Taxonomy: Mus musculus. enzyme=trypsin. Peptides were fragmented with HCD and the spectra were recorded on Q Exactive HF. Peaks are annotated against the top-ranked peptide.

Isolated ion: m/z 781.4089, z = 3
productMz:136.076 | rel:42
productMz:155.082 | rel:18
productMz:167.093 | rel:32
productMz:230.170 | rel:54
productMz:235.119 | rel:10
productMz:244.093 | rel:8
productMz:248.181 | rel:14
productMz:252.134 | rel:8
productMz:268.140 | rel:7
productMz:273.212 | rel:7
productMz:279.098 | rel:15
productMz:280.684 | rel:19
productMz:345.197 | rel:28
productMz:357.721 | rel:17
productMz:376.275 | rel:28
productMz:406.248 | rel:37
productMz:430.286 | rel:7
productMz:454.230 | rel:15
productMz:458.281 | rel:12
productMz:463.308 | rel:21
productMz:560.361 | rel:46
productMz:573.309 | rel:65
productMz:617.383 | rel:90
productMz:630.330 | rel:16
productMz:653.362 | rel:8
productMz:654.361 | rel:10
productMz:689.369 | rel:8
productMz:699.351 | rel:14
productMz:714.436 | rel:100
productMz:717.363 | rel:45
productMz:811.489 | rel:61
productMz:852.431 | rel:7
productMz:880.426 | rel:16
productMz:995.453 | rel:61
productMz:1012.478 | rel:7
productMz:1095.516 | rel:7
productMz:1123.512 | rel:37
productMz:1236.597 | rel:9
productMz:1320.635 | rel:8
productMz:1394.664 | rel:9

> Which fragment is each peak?
376.275 = y1, 463.308 = y2, 560.361 = y3, 280.684 = y3²⁺, 617.383 = y4, 714.436 = y5, 357.721 = y5²⁺, 811.489 = y6, 406.248 = y6²⁺, 345.197 = b1, 458.281 = b2, 573.309 = b3, 630.330 = b4, 717.363 = b5, 880.426 = b6, 995.453 = b7, 1123.512 = b8, 1236.597 = b9, 1394.664 = b11, 699.351 = b5-H2O, 430.286 = a2, 689.369 = a5, 852.431 = a6, 1095.516 = a8, 155.082 = internal PG, 235.119 = internal HP, 244.093 = internal DQ, 252.134 = internal PPG, 279.098 = internal YD, 136.076 = imm(Y), 230.170 = tag ion

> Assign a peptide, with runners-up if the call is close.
{"[+229.1629]-DLDGSYDQLTGHPPGPSK[+229.1629]": 0.99}

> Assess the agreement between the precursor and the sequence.
The theoretical m/z is 781.4058, which gives an error of +4.0 ppm.

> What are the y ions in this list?
y1, y2, y3, y4, y5 and y6.